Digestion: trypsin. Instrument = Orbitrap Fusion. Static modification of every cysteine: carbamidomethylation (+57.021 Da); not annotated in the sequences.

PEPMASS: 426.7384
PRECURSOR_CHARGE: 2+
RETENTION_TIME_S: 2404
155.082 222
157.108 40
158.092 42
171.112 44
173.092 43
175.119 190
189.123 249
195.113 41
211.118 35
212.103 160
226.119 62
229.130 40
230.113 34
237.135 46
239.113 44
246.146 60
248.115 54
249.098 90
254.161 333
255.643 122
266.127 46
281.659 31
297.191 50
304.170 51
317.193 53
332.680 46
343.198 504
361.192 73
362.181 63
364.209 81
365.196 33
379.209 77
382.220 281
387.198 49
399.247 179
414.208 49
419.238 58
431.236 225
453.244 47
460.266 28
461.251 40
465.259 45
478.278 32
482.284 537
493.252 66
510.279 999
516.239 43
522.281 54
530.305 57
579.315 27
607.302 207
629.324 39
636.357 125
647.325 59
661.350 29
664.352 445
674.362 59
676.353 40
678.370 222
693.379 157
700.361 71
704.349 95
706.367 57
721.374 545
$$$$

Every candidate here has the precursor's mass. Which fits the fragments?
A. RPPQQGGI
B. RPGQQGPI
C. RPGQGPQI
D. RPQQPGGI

The answer is D. Compare the matched b and y ions: 8 for A, 3 for B, 3 for C and 12 for D.

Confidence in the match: 99%
Assignments: internal PG 155.082, y2-H2O 171.112, y2 189.123, internal PGG 212.103, internal PQ 226.119, b2-NH3 237.135, y3 246.146, b2 254.161, b4++ 255.643, b5++ 304.170, b6++ 332.680, y4 343.198, b7++ 361.192, b3-H2O 364.209, b3-NH3 365.196, b3 382.220, a4 482.284, b4-NH3 493.252, b4 510.279, a6 636.357, b6-NH3 647.325, b6 664.352, a7 693.379, b7-NH3 704.349, b7 721.374